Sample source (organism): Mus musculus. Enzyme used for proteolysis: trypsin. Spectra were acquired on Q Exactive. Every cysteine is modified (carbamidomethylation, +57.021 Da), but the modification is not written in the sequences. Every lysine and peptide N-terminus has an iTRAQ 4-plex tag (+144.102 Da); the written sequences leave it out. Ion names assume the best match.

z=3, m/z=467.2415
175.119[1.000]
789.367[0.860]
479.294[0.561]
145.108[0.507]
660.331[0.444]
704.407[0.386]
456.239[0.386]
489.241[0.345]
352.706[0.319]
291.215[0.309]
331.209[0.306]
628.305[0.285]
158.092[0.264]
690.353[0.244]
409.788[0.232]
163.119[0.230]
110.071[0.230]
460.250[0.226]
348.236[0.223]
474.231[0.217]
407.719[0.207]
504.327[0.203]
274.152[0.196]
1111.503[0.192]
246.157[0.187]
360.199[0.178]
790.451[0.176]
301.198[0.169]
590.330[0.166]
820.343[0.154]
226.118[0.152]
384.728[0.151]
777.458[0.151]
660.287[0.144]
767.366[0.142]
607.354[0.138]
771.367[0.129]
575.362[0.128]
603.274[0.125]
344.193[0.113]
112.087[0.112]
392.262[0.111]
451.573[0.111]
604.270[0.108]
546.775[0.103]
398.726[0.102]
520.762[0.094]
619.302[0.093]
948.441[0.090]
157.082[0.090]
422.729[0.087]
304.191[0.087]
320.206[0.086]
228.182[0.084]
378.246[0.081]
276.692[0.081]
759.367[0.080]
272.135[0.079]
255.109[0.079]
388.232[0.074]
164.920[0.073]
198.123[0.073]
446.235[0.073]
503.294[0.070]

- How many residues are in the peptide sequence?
  Residue count: 9.

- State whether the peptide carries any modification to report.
  No modification to report.

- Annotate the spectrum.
  y1 +R (175.119), y3 +AN (360.199), y4 +E (489.241), y5 +D (604.270), y7 +SE (820.343), y8²⁺ +K (546.775), b4²⁺ (398.726), b5²⁺ +D (456.239), b6²⁺ +E (520.762), y1-NH3 (158.092), y2-NH3 (272.135), R-NH3 immonium (112.087), cleaved tag (145.108)

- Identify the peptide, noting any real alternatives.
  YKSEDEANR [0.99]

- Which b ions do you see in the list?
  b4, b5 and b6.